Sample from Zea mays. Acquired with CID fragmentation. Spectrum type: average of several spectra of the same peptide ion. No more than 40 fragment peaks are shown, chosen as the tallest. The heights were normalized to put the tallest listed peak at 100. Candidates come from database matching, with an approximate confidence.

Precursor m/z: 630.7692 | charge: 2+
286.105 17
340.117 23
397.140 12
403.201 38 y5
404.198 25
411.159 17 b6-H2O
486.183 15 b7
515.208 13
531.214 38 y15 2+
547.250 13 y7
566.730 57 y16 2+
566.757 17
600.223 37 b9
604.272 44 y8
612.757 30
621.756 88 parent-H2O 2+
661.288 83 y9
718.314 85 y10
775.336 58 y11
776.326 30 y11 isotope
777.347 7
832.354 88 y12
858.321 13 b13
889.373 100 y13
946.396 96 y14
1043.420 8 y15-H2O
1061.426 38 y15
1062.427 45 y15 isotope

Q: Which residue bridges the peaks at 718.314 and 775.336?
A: Subtraction gives 57.022, which matches the residue mass of glycine (G) (57.021).

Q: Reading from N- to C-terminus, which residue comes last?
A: The residue is arginine (R).

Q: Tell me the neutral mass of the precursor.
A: 1259.524 Da, found by subtracting 1.00728 from the m/z and multiplying the difference by 2.

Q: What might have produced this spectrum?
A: GAADGGGGGGGGSGGGGR [firm]